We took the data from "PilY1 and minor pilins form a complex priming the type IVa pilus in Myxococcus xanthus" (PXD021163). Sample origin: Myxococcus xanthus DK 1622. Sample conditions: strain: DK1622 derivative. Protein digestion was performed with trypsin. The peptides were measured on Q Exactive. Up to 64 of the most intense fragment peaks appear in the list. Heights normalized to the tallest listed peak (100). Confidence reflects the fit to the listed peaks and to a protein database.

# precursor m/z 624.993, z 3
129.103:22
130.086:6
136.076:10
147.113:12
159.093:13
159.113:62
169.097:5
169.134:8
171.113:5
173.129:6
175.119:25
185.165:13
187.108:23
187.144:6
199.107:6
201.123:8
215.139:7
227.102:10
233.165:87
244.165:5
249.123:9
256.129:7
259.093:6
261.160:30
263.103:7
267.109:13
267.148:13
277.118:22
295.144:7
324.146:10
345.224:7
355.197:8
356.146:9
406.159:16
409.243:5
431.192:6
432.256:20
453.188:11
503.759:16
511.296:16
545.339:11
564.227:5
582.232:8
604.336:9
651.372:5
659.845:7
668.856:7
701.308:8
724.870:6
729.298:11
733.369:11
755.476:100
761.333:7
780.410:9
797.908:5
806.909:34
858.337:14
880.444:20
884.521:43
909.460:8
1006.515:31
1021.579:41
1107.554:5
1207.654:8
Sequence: IFFEEWHEPLISGIR
Assignment confidence: 99%
Mods: none
Calculated mass: 1871.9570 Da
Bond coverage: 12 of 14
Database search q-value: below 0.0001
Protein's organism: Myxococcus xanthus
Precursor neutral mass: 1871.957 Da
Order taken from the database: P9-L10, G13-I14
Peak labels:
W immonium 159.093
internal GI 171.113
internal IS-CO 173.129
y1 175.119
internal EP-CO 199.107
internal IS 201.123
internal EP 227.102
a2 233.165
internal FE-CO 249.123
internal EE 259.093
b2 261.160
internal HE 267.109
internal FF-CO 267.148
internal FE 277.118
internal FF 295.144
internal WH 324.146
y3 345.224
internal FEE 406.159
y4 432.256
internal EWH 453.188
y9++ 511.296
y5 545.339
internal EEWH 582.232
y10++ 604.336
y11-H2O++ 659.845
y11++ 668.856
y12++ 733.369
y7 755.476
y13-H2O++ 797.908
y13++ 806.909
y14++ 880.444
y8 884.521
y9 1021.579
y10 1207.654
Probable second peptide in the scan: SVSVFDMTPEELEYVK, charge 3, m/z 624.97; its peaks: y1 147.113, b2 187.108, y3 409.243, y5 651.372, y6 780.410, y7 909.460, y8 1006.515, y9 1107.554